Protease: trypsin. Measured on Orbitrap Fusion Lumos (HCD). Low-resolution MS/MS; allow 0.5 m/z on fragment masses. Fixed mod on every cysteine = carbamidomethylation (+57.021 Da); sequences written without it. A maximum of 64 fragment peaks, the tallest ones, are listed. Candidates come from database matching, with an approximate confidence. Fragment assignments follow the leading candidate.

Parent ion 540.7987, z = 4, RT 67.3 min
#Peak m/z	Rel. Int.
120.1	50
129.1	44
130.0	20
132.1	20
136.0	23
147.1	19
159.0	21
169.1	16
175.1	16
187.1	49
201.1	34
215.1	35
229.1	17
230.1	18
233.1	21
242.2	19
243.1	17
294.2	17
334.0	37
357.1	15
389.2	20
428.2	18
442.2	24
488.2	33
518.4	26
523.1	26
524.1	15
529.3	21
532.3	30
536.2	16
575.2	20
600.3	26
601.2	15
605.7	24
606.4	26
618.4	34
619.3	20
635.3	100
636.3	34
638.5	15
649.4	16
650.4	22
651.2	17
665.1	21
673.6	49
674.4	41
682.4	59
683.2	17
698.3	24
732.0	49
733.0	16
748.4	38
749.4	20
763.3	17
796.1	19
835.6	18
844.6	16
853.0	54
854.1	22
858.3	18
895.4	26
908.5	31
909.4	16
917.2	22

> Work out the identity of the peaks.
y1: 147.1
y4: 536.2
y5: 649.4
y9++: 575.2
y10++: 618.4
y11++: 682.4
y12++: 732.0
y13++: 796.1
y14++: 853.0
y15++: 917.2
b2: 215.1
b6: 698.3
y1-H2O: 129.1
a2: 187.1
y4-H2O or y8++: 518.4
imm F: 120.1

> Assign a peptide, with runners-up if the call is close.
- VDLQNQVQSLKEELNFKK - 99%